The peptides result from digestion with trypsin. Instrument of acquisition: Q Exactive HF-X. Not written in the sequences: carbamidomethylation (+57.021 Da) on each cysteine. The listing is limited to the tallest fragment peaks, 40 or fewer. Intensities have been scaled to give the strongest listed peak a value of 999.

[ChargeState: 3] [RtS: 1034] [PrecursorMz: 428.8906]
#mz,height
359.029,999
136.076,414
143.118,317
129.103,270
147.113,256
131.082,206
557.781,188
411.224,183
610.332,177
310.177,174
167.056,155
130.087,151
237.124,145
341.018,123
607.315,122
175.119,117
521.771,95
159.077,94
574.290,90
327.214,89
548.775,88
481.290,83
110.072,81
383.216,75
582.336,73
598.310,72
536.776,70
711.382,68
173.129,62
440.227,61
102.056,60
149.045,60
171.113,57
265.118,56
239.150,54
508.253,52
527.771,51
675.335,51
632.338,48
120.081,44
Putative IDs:
- AVRPGETYTYK | 0.99
PTMs: none
Molecular formula: C58H89N15O18
Calculated mass: 1283.6510 Da
Precursor mass error: -0.8 ppm
Matched intensity: 58%
Bonds covered: 9 of 10
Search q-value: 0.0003
Residues whose order the peaks leave open: P4-G5
Fragment annotation: 147.113 -> y1 | 310.177 -> y2 | 411.224 -> y3 | 574.290 -> y4 | 675.335 -> y5 | 557.781 -> y9++ | 607.315 -> y10++ | 171.113 -> b2 | 327.214 -> b3 | 481.290 -> b5 | 610.332 -> b6 | 711.382 -> b7 | 129.103 -> y1-H2O | 130.087 -> y1-NH3 | 548.775 -> y9-H2O++ | 598.310 -> y10-H2O++ | 143.118 -> a2 | 582.336 -> a6 | 237.124 -> internal TY-CO | 265.118 -> internal TY | 440.227 -> internal RPGE | 102.056 -> imm(E) | 136.076 -> imm(Y)